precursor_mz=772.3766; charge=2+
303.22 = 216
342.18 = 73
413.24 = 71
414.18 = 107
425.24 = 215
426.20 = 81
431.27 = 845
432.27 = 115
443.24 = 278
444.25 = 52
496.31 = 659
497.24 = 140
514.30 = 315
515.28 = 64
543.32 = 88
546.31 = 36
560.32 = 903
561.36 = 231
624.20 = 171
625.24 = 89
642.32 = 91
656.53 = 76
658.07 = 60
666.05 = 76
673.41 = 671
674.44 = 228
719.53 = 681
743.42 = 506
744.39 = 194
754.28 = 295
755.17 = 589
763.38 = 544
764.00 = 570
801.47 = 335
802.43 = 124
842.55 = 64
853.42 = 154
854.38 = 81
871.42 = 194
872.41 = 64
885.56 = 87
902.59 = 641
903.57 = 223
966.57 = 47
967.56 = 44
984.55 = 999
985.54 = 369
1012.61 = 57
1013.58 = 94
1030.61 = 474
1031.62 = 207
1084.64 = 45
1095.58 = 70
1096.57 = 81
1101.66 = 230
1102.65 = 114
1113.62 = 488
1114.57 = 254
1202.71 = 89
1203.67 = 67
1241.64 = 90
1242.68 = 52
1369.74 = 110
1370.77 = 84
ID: (fo)-GQQTAQTQLEQQR 85%
PTMs: formylation on the N-terminus; Formula: C61H102N22O25; Calculated mass: 1542.7386 Da; Mass error: -0.0 ppm; Matched intensity: 81%; Bonds covered: 11 of 12; Protein match: SWI/SNF chromatin-remodeling complex subunit SNF5 (SNF5, P18480); Protein positions: 175-187; Taxon: Saccharomyces cerevisiae; Measured neutral mass: 1542.739 Da
Fragment assignments:
303.22 = 216 y2
342.18 = 73 b3
413.24 = 71 y3-H2O
414.18 = 107 y3-NH3
425.24 = 215 b4-H2O
426.20 = 81 none
431.27 = 845 y3
432.27 = 115 y3 isotope
443.24 = 278 b4
444.25 = 52 b4 isotope
496.31 = 659 b5-H2O
497.24 = 140 none
514.30 = 315 b5
515.28 = 64 b5 isotope
543.32 = 88 y4-NH3
546.31 = 36 none
560.32 = 903 y4
561.36 = 231 y4 isotope
624.20 = 171 none
625.24 = 89 none
642.32 = 91 b6
656.53 = 76 y5-NH3
658.07 = 60 none
666.05 = 76 y11++
673.41 = 671 y5
674.44 = 228 y5 isotope
719.53 = 681 none
743.42 = 506 b7
744.39 = 194 b7 isotope
754.28 = 295 none
755.17 = 589 none
763.38 = 544 p-H2O++
764.00 = 570 none
801.47 = 335 y6
802.43 = 124 y6 isotope
842.55 = 64 none
853.42 = 154 b8-H2O
854.38 = 81 none
871.42 = 194 b8
872.41 = 64 b8 isotope
885.56 = 87 y7-NH3
902.59 = 641 y7
903.57 = 223 y7 isotope
966.57 = 47 b9-H2O
967.56 = 44 none
984.55 = 999 b9
985.54 = 369 b9 isotope
1012.61 = 57 y8-H2O
1013.58 = 94 y8-NH3
1030.61 = 474 y8
1031.62 = 207 y8 isotope
1084.64 = 45 y9-NH3
1095.58 = 70 b10-H2O
1096.57 = 81 b10-NH3
1101.66 = 230 y9
1102.65 = 114 y9 isotope
1113.62 = 488 b10
1114.57 = 254 b10 isotope
1202.71 = 89 y10
1203.67 = 67 y10 isotope
1241.64 = 90 b11
1242.68 = 52 b11 isotope
1369.74 = 110 b12
1370.77 = 84 b12 isotope

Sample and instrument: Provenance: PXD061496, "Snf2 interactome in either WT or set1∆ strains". Species sampled: Saccharomyces cerevisiae. Experimental condition: material: Snf2-GFP affinity purification; extract: GFP nanobody pull-down, in-gel trypsin digest. The enzyme used for digestion was trypsin. MS used: Orbitrap Fusion. Expect fragment mass errors of up to 0.5 m/z.